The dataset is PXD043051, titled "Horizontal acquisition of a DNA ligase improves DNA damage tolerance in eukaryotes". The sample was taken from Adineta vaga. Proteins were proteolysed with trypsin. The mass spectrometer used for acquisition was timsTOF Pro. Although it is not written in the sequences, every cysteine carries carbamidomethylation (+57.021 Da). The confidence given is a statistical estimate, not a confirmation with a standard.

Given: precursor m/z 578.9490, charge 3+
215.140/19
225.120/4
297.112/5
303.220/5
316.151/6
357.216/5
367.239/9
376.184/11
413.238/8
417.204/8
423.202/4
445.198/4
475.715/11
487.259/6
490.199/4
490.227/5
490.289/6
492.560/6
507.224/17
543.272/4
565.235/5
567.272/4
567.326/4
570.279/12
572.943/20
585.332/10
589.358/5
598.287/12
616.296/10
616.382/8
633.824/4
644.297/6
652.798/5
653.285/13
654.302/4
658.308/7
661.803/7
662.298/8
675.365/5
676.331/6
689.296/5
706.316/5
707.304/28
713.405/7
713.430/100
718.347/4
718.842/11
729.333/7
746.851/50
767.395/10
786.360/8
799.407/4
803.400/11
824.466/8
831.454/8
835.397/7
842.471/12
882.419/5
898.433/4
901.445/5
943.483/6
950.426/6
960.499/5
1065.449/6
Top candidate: ELGLEKDDKEAMNDK
P(correct): 0.99
Mods: none | Molecular formula: C71H119N19O29S | Theoretical neutral mass: 1733.8142 Da | Mass error: +6.3 ppm
Peaks accounted for:
376.184,y3 +NDK
507.224,y4 +M
707.304,y6 +EA
835.397,y7 +K
950.426,y8 +D
475.715,y8++
1065.449,y9 +D
661.803,y11++ +EK
718.347,y12++ +L
746.851,y13++ +G
803.400,y14++ +L
413.238,b4
490.199,y4-NH3
689.296,y6-H2O
652.798,y11-H2O++
653.285,y11-NH3++
225.120,b2-H2O
767.395,b7-H2O
882.419,b8-H2O
570.279,b10-H2O++
786.360,b14-NH3++
215.140,a2
572.943,prec-H2O+++
Another precursor seems to contribute: SDLEPEALRK [z=2] - b3 316.151, y5 616.382, y6 713.430, y7 842.471